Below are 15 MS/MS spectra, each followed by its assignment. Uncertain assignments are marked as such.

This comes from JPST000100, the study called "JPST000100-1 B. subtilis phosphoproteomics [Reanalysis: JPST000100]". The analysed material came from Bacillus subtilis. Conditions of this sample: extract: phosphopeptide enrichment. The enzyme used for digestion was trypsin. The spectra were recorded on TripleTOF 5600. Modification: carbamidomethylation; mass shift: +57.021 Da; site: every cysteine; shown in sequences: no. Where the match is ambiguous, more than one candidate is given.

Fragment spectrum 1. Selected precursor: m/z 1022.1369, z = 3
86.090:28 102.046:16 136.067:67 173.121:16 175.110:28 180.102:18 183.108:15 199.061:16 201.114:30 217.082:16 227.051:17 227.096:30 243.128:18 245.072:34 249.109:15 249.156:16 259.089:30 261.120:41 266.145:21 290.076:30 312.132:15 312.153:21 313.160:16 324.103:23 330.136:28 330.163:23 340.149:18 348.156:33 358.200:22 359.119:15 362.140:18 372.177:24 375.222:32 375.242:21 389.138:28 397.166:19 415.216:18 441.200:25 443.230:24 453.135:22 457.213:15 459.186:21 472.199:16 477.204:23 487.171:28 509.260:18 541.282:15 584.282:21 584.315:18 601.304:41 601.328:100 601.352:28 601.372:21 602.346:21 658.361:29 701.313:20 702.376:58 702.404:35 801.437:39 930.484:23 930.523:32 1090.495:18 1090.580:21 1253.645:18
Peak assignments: [(601.328, "y5"), (702.376, "y6 +T"), (801.437, "y7 +V"), (930.484, "y8 +E"), (348.156, "b3 +IM[+15.9949]S"), (443.230, "b4-H2O"), (701.313, "b6-H2O"), (312.153, "int. SLE-H2O"), (330.163, "int. SLE"), (359.119, "int. NED"), (372.177, "int. LEE"), (472.199, "int. LNED")]
Sequence: IM[+15.9949]SLEESLEYLNEDEYCEVTPESIR, 90%
Molecular formula: C130H202N30O51S2; Explained intensity: 24%; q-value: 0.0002; Species: Bacillus subtilis; Observed mass: 3063.389 Da

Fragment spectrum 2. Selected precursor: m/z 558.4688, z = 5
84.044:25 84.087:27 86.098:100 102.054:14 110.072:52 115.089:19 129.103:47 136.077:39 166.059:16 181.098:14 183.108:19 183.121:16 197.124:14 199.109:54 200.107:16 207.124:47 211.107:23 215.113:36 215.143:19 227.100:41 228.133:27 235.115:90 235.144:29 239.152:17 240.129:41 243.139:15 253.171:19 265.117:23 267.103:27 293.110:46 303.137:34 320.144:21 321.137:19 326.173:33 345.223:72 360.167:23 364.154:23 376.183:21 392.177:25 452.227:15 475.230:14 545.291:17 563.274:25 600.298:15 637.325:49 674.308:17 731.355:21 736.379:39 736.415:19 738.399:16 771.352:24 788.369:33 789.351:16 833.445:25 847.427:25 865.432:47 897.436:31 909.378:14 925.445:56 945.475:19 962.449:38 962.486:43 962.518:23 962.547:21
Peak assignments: [(345.223, "y3 +LRG"), (637.325, "y5 +YE"), (865.432, "y7 +EV"), (962.486, "y8 +P"), (228.133, "b2 +LN"), (392.177, "b6++"), (215.113, "y2-NH3"), (847.427, "y7-H2O"), (211.107, "b2-NH3"), (731.355, "int. PEVYEL"), (84.044, "imm E-H2O"), (86.098, "imm L/I"), (102.054, "imm E"), (110.072, "imm H"), (136.077, "imm Y")]
Sequence: LNVY[+79.9663]RGSEHPHEAQKPEVYELRG, 50%; else LNVYRGS[+79.9663]EHPHEAQKPEVYELRG, 40%
Species: Bacillus subtilis; Observed mass: 2787.308 Da

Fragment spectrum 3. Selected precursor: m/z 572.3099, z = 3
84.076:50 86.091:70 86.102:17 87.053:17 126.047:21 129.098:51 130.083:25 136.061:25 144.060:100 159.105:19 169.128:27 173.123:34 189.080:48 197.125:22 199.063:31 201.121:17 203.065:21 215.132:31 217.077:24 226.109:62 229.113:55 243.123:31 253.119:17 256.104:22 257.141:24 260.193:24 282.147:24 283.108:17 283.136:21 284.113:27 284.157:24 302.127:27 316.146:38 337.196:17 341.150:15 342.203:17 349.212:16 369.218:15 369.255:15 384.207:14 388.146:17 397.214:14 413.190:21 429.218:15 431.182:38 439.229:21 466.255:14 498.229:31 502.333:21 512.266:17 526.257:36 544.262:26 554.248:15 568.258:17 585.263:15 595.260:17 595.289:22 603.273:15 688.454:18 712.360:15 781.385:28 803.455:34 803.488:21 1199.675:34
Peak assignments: [(260.193, "y2 +IK"), (502.333, "y4 +EL"), (803.455, "y7 +DSV"), (1199.675, "y11"), (388.146, "b4"), (712.360, "b7 +KPV"), (498.229, "b5-H2O"), (595.289, "b6-H2O"), (781.385, "b8-H2O")]
Sequence: DTGNKPVSLDSVELIK, 90%
Molecular formula: C74H127N19O27; Explained intensity: 13%; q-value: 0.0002; Species: Bacillus subtilis; Observed mass: 1713.908 Da

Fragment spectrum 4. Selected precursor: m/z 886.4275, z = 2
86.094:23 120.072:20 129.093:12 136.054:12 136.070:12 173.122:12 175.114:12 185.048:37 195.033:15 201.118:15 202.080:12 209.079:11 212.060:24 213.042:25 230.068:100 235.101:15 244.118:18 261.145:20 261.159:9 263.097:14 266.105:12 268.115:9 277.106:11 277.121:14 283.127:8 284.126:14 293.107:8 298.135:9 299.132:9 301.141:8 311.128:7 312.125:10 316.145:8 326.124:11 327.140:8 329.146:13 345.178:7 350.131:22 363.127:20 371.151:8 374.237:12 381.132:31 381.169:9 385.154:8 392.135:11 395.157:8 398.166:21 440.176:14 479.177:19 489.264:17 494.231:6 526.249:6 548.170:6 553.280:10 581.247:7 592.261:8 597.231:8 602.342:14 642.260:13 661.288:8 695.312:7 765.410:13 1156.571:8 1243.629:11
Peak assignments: [(261.159, "y2 +NK"), (374.237, "y3 +L"), (489.264, "y4 +D"), (602.342, "y5 +L"), (765.410, "y6 +Y"), (1156.571, "y9 +DFE"), (329.146, "b3 +DNV"), (398.166, "b4-H2O"), (202.080, "a2"), (86.094, "imm L/I")]
Sequence: DNVSISDFEYLDLNK, 99%
Molecular formula: C78H118N18O29; Explained intensity: 16%; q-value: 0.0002; Species: Bacillus subtilis; Observed mass: 1770.840 Da

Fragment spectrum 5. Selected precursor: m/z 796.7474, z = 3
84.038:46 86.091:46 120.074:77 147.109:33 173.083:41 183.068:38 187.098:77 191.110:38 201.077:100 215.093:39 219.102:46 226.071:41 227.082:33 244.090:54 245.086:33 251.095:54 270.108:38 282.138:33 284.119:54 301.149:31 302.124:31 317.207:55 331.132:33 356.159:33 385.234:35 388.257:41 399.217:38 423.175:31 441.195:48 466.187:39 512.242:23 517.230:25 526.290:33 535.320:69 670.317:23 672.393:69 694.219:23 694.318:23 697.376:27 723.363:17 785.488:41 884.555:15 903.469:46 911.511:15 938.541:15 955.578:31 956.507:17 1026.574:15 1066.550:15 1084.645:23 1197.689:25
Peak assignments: [(388.257, "y4"), (535.320, "y5 +F"), (672.393, "y6 +H"), (955.578, "y9 +AVI"), (1197.689, "y11 +IE"), (938.541, "y9-NH3")]
Sequence: EAVDSVFAENEIEAVIHFAGLK, 60%
Observed mass: 2387.220 Da

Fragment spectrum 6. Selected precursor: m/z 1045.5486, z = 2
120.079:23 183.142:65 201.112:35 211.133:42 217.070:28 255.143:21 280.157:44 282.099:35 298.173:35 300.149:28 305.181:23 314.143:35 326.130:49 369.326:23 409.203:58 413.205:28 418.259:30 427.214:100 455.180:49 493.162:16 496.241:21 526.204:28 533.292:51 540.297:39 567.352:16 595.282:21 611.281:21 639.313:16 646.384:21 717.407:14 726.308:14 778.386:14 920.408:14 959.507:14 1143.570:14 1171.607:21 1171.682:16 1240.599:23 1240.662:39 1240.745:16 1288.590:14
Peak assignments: [(305.181, "y3 +GTK"), (418.259, "y4 +I"), (533.292, "y5 +D"), (646.384, "y6 +I"), (717.407, "y7 +A"), (1143.570, "y11-H3PO4"), (1240.662, "y12-H3PO4")]
Sequence: IVPISEIPS[+79.9663]DLEAIDIGTK, 55%; else IVPIS[+79.9663]EIPSDLEAIDIGTK, 30%
Species: Bacillus subtilis; Observed mass: 2089.083 Da

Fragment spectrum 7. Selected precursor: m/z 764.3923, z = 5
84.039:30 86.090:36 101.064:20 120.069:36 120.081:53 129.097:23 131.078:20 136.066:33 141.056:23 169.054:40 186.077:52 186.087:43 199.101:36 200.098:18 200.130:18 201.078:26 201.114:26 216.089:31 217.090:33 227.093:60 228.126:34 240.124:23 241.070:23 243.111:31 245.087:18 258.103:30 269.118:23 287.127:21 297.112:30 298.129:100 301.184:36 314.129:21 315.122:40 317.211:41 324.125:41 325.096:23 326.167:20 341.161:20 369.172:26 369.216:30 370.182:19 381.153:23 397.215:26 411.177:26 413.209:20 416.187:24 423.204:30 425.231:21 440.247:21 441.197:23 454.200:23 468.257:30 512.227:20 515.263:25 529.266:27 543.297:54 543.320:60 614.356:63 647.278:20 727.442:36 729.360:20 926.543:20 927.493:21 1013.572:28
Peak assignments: [(543.320, "y5"), (614.356, "y6 +A"), (727.442, "y7 +L"), (926.543, "y9 +QA"), (1013.572, "y10 +S"), (186.087, "b2 +GQ"), (529.266, "b5 +ELT"), (120.081, "imm F")]
Sequence: GQELTVQEASPESFEGVNIALFSAGGSVSQALAPEAVK, 60%
Observed mass: 3816.925 Da

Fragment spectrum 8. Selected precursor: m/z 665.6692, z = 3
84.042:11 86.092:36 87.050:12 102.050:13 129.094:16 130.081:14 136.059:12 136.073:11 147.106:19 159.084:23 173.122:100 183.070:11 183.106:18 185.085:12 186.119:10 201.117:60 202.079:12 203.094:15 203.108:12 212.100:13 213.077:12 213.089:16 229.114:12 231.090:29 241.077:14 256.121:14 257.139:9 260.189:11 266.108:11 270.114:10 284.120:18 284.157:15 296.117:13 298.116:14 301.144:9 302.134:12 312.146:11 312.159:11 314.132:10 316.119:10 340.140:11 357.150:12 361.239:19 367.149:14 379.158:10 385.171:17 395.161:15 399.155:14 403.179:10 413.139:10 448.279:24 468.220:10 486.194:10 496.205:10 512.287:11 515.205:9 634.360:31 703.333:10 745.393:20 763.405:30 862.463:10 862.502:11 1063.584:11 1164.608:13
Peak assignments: [(361.239, "y3 +TLK"), (448.279, "y4 +S"), (634.360, "y5 +W"), (763.405, "y6 +E"), (862.463, "y7 +V"), (1164.608, "y10 +TSN"), (745.393, "y6-H2O")]
Sequence: SIVTEATETSNVEWSTLK, 90%
Molecular formula: C86H139N21O33; Explained intensity: 14%; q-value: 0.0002; Species: Bacillus subtilis; Observed mass: 1993.986 Da

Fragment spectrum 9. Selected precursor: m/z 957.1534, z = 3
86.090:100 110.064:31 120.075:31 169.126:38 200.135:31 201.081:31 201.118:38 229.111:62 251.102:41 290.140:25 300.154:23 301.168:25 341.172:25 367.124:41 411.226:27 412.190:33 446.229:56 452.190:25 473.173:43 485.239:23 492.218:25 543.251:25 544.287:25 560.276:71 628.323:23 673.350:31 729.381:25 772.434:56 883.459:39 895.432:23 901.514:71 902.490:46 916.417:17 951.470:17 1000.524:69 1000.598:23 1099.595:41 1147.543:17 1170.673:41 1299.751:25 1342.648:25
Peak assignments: [(290.140, "y2 +DR"), (446.229, "y4 +GV"), (560.276, "y5 +N"), (673.350, "y6 +L"), (772.434, "y7 +V"), (1000.524, "y9 +VE"), (1099.595, "y10 +V"), (201.118, "b2 +LS"), (543.251, "y5-NH3"), (883.459, "y8-H2O"), (341.172, "b4-H2O"), (951.470, "p-NH3+++"), (300.154, "int. GIE")]
Sequence: LSSAFTQDYTQTGGIEAVVEVLNGVDR, 60%
Observed mass: 2868.438 Da

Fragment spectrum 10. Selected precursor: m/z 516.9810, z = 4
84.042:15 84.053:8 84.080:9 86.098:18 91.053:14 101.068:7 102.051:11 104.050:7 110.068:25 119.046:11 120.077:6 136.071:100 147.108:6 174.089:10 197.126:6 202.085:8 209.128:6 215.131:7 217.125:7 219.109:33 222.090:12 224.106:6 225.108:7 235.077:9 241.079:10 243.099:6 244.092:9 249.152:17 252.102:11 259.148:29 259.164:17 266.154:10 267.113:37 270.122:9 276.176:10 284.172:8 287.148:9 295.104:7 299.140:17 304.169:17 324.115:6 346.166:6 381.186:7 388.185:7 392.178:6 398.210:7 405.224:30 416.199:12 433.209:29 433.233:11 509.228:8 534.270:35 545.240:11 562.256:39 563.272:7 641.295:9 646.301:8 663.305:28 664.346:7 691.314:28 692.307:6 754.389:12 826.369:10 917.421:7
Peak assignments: [(284.172, "y2 +HK"), (398.210, "y3 +N"), (641.295, "y5 +DQ"), (754.389, "y6 +L"), (562.256, "b4"), (691.314, "b5 +E"), (509.228, "b7++ +YY"), (381.186, "y3-NH3"), (287.148, "b2-NH3"), (416.199, "b3-NH3"), (545.240, "b4-NH3"), (405.224, "a3"), (534.270, "a4"), (663.305, "a5"), (84.080, "imm K-NH3"), (86.098, "imm L/I"), (104.050, "imm M"), (110.068, "imm H")]
Sequence: RFEEEYYMYLDQNHK, 99%
Molecular formula: C93H129N23O29S; Explained intensity: 33%; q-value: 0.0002; Species: Bacillus subtilis; Observed mass: 2063.895 Da

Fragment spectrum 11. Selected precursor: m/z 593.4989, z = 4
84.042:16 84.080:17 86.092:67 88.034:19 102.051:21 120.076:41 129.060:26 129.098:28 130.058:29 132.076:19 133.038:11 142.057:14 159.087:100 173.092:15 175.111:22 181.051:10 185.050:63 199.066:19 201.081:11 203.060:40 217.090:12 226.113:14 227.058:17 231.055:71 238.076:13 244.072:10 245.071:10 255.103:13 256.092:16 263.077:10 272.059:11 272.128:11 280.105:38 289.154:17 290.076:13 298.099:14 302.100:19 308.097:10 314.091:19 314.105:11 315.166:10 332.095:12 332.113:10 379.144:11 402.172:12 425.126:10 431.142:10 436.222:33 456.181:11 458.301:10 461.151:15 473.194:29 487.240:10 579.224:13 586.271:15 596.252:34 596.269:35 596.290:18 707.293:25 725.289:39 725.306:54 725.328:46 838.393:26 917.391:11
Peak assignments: [(596.269, "y4"), (725.306, "y5 +E"), (838.393, "y6 +I"), (302.100, "b3 +DDA"), (431.142, "b4 +E"), (707.293, "y5-H2O")]
Sequence: DDAEDTDIKDNDWIECFNR, 90%
Molecular formula: C98H143N27O40S; Explained intensity: 12%; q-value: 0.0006; Species: Bacillus subtilis; Observed mass: 2369.966 Da

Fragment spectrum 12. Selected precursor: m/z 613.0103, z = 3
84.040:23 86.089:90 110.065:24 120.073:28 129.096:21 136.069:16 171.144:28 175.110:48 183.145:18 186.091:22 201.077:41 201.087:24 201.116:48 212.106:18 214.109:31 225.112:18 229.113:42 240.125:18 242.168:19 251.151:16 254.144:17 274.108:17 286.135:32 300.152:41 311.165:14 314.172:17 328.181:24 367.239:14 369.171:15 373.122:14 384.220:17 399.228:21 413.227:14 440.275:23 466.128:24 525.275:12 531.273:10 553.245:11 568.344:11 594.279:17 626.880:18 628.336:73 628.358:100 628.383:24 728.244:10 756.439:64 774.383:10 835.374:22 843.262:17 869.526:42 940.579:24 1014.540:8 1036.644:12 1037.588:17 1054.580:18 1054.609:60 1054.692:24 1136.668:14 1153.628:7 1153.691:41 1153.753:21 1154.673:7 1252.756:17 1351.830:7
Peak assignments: [(628.336, "y5"), (756.439, "y6 +K"), (869.526, "y7 +L"), (940.579, "y8 +A"), (1054.609, "y9 +N"), (1153.691, "y10 +V"), (1252.756, "y11 +V"), (626.880, "y11++"), (1351.830, "y12 +V"), (286.135, "b3 +GDL"), (1037.588, "y9-NH3"), (1136.668, "y10-NH3"), (568.344, "y10-H2O++"), (314.172, "int. LAE"), (399.228, "int. AEVV")]
Sequence: GDLAEVVVNALKPIQDR, 99%
Molecular formula: C80H137N23O26; Explained intensity: 28%; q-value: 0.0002; Species: Bacillus subtilis; Observed mass: 1836.009 Da

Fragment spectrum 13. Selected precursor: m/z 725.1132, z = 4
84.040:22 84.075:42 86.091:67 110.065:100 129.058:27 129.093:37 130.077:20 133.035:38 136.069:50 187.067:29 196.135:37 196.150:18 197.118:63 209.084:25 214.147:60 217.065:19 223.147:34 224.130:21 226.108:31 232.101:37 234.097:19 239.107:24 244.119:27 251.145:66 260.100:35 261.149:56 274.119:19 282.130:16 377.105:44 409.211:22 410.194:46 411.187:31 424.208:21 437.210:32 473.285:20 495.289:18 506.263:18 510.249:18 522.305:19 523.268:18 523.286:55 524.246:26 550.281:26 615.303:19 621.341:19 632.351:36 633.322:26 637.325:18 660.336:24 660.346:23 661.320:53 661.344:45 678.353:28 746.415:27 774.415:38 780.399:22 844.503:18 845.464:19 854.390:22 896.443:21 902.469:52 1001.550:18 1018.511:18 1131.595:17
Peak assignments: [(780.399, "y7"), (1018.511, "y9 +HT"), (1131.595, "y10 +L"), (678.353, "b6"), (411.187, "b4-NH3"), (523.286, "b5-H2O"), (660.346, "b6-H2O"), (661.320, "b6-NH3"), (774.415, "b7-NH3"), (845.464, "b8-NH3"), (902.469, "b9-NH3"), (1001.550, "b10-NH3")]
Sequence: QIGELHLAGVCTDICVLHTAVDAYNK, 60%
Observed mass: 2896.424 Da

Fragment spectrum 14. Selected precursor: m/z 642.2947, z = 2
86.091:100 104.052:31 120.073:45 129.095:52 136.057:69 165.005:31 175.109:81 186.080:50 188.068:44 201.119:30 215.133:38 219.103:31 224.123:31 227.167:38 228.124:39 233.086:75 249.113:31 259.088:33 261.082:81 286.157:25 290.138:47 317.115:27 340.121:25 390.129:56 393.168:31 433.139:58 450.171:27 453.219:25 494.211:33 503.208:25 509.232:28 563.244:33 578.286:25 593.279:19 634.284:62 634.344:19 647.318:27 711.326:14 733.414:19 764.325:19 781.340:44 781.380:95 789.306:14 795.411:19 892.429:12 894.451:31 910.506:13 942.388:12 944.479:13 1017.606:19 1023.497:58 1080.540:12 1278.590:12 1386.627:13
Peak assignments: [(450.171, "y3 +CDR"), (634.284, "y5 +AI"), (781.380, "y6 +F"), (894.451, "y7 +I"), (1023.497, "y8 +E"), (390.129, "b3 +MEE"), (503.208, "b4 +I"), (764.325, "y6-NH3"), (104.052, "imm M")]
Sequence: MEEIFAICDR, 90%
Molecular formula: C54H86N14O18S2; Explained intensity: 21%; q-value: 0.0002; Species: Bacillus subtilis; Observed mass: 1282.575 Da

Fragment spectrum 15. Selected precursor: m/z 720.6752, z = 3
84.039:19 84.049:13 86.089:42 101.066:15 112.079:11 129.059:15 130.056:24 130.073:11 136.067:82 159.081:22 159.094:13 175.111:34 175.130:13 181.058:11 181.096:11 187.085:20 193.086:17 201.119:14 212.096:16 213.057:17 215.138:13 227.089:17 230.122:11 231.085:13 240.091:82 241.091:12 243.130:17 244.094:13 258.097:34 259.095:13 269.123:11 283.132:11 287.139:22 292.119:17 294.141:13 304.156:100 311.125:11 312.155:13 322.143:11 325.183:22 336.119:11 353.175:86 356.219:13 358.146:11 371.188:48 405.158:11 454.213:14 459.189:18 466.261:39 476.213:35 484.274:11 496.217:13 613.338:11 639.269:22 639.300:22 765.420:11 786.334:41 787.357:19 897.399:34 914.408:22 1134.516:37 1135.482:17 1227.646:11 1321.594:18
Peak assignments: [(304.156, "y2 +ER"), (476.213, "y4 +GD"), (639.269, "y5 +Y"), (786.334, "y6 +F"), (914.408, "y7 +Q"), (371.188, "b3 +EQL"), (484.274, "b4 +L"), (287.139, "y2-NH3"), (459.189, "y4-NH3"), (353.175, "b3-H2O"), (466.261, "b4-H2O"), (336.119, "int. YGD"), (356.219, "int. LLE"), (496.217, "int. GYQF"), (159.094, "imm W")]
Sequence: EQLLEQVWGYQFYGDER, 90%
Molecular formula: C99H138N24O31; Explained intensity: 34%; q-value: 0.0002; Species: Bacillus subtilis; Observed mass: 2159.004 Da